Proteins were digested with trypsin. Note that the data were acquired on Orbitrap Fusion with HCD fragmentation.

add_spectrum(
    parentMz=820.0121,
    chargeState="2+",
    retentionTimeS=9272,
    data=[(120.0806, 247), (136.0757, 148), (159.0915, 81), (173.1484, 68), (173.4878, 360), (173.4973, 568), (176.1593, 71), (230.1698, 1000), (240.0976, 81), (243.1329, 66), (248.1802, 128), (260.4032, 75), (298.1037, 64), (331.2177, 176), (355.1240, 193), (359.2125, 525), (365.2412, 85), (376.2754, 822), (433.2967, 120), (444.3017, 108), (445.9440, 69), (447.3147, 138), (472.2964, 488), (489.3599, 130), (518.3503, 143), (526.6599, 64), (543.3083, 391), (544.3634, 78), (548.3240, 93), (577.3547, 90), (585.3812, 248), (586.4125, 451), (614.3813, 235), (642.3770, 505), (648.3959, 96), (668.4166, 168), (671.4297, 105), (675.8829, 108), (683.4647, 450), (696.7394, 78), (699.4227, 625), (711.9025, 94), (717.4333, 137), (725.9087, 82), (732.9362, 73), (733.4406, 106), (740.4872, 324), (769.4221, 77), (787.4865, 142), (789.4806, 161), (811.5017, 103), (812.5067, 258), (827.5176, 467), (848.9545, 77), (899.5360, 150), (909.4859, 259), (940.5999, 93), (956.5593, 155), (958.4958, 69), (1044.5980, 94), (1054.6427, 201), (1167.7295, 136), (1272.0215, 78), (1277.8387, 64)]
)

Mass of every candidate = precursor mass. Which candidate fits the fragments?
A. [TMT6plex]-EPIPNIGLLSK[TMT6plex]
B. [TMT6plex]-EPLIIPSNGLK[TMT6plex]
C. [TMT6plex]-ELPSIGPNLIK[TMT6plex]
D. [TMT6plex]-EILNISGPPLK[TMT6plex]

Option: D; peptide: [TMT6plex]-EILNISGPPLK[TMT6plex]. In terms of matched b and y ions, the counts are 2 for A, 3 for B, 5 for C and 16 for D.

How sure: 0.99
Fragment ions: 376.2754 [y1]; 489.3599 [y2]; 586.4125 [y3]; 683.4647 [y4]; 740.4872 [y5]; 827.5176 [y6]; 940.5999 [y7]; 1054.6427 [y8]; 1167.7295 [y9]; 359.2125 [b1]; 472.2964 [b2]; 585.3812 [b3]; 699.4227 [b4]; 812.5067 [b5]; 899.5360 [b6]; 956.5593 [b7]; 331.2177 [a1]; 444.3017 [a2]; 671.4297 [a4]; 811.5017 [prec-NH3++]; 230.1698 [cleaved tag]